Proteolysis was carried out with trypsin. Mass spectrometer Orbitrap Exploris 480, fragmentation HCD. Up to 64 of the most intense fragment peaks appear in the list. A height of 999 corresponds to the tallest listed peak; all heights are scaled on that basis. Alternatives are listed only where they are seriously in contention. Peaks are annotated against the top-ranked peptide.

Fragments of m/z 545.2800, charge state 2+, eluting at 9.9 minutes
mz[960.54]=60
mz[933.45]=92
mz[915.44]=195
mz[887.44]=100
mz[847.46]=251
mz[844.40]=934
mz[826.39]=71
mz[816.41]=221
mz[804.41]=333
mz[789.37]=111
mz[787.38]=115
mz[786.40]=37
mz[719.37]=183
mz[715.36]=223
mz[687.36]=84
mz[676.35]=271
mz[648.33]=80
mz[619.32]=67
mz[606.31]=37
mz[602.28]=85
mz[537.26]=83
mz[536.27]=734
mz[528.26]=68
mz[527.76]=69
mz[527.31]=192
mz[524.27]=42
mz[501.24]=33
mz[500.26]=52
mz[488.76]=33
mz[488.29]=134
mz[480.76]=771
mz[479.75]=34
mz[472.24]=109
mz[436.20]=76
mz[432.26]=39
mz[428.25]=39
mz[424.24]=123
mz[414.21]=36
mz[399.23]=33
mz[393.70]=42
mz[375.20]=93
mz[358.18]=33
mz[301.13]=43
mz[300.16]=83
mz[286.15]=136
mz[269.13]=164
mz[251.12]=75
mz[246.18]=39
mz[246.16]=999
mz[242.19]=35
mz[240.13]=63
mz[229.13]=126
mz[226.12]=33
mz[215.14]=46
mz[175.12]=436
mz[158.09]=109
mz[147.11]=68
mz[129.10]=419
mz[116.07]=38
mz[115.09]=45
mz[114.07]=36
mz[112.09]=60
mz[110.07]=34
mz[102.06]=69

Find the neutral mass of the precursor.
1088.545 Da, calculated as (m/z − 1.00728) × 2.

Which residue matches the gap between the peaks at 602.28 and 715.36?
gap=113.08; residue=leucine or isoleucine (L/I); residue mass=113.08

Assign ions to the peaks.
175.12 y1; 246.16 y2; 375.20 y3; 488.29 y4; 619.32 y5; 676.35 y6; 804.41 y7; 480.76 y8^2+; 286.15 b2; 414.21 b3; 602.28 b5; 715.36 b6; 844.40 b7; 915.44 b8; 158.09 y1-NH3; 229.13 y2-NH3; 786.40 y7-H2O; 787.38 y7-NH3; 393.70 y7-H2O^2+; 472.24 y8-NH3^2+; 269.13 b2-NH3; 826.39 b7-H2O; 102.06 a1; 687.36 a6; 816.41 a7; 887.44 a8; 536.27 precursor-H2O^2+; 112.09 immonium R-NH3

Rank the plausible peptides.
ERQGMLEAR
P(correct): 0.99
Other contenders: -

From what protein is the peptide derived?
Transcription elongation factor GreA (greA, Q725M4, Nitratidesulfovibrio vulgaris), residues 52 to 60.

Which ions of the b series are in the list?
b2, b3, b5, b6, b7 and b8.

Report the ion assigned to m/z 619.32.
For m/z 619.32, the assignment is y5: the last 5 residues (MLEAR), charge 1+.